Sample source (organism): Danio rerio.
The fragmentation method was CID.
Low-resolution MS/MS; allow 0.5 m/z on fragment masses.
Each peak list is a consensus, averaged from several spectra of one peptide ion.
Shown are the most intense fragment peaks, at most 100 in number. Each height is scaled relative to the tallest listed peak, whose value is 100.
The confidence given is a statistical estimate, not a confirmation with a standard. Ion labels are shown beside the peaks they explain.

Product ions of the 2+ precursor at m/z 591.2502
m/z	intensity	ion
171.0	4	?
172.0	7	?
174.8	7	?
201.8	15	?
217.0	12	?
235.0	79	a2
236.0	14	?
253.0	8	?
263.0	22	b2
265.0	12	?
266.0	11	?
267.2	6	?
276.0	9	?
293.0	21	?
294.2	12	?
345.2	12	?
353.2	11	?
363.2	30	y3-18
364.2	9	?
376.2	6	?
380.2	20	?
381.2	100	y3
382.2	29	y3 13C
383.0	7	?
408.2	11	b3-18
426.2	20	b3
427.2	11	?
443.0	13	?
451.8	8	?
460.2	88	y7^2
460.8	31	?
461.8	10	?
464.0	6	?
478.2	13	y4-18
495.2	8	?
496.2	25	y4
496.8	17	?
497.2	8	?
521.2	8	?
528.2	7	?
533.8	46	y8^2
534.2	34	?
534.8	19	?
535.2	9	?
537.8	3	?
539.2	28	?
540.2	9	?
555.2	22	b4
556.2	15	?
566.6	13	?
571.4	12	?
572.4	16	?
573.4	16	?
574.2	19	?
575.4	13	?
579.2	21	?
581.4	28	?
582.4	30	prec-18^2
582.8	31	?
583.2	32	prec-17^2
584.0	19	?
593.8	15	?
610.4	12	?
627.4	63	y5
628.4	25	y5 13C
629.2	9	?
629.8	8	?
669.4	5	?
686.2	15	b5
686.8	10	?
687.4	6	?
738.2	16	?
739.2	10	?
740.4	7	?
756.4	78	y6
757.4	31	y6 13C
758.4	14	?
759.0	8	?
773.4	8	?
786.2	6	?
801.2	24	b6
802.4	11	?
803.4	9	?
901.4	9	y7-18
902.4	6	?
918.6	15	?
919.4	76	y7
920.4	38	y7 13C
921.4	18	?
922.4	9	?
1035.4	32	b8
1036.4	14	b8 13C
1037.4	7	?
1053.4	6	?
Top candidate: DFYEMDPHK
Confidence: 99%
Alternative assignments: n/a
Cleavages seen: 7 of 8
Order taken from the database: P7-H8